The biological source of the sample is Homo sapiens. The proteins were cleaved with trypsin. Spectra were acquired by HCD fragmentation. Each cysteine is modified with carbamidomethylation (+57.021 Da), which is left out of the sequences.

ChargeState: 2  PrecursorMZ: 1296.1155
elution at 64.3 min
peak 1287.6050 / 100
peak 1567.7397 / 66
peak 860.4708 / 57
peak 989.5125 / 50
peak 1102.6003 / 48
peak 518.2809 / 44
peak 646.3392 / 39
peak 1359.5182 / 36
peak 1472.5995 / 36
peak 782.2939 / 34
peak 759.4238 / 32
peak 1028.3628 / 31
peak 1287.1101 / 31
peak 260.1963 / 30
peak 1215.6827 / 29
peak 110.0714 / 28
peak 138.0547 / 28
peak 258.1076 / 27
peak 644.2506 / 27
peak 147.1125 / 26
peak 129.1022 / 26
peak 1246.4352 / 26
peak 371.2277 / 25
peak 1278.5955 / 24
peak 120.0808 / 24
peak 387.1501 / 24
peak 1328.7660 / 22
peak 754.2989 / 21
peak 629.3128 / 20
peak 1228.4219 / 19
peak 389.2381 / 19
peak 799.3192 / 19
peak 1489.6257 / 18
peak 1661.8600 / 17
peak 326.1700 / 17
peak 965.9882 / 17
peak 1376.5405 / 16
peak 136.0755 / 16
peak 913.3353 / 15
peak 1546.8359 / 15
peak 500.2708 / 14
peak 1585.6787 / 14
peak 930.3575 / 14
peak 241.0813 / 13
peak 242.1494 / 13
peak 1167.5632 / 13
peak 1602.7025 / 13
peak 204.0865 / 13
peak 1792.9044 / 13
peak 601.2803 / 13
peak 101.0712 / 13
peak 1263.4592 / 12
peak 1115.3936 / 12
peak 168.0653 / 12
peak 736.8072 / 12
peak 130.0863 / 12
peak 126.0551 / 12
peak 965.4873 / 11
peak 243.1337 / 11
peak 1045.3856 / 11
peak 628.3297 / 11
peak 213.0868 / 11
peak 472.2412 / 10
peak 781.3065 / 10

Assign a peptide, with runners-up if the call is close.
QESTTDHMDSMLLLETLQEELK
Confidence in the match: 0.99

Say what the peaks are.
101.0712 [a1] | 110.0714 [imm. H] | 129.1022 [y1-H2O] | 130.0863 [y1-NH3] | 147.1125 [y1] | 241.0813 [b2-NH3] | 242.1494 [int LQ] | 243.1337 [int LE] | 258.1076 [b2] | 260.1963 [y2] | 371.2277 [y3-H2O] | 387.1501 [int QEE] | 389.2381 [y3] | 472.2412 [int ETLQ] | 500.2708 [y4-H2O] | 518.2809 [y4] | 628.3297 [y5-H2O] | 629.3128 [y5-NH3] | 644.2506 [b6-H2O] | 646.3392 [y5] | 736.8072 [b13-NH3++] | 759.4238 [y6] | 781.3065 [b7-H2O] | 782.2939 [b7-NH3] | 799.3192 [b7] | 860.4708 [y7] | 913.3353 [b8-NH3] | 930.3575 [b8] | 965.4873 [y16++] | 965.9882 [y16++ iso1] | 989.5125 [y8] | 1028.3628 [b9-NH3] | 1045.3856 [b9] | 1102.6003 [y9] | 1115.3936 [b10-NH3] | 1167.5632 [y20++] | 1215.6827 [y10] | 1246.4352 [b11-NH3] | 1263.4592 [b11] | 1287.1101 [precursor-H2O++] | 1287.6050 [precursor-NH3++] | 1328.7660 [y11] | 1359.5182 [b12-NH3] | 1376.5405 [b12] | 1472.5995 [b13-NH3] | 1489.6257 [b13] | 1546.8359 [y13] | 1585.6787 [b14-NH3] | 1602.7025 [b14] | 1661.8600 [y14] | 1792.9044 [y15]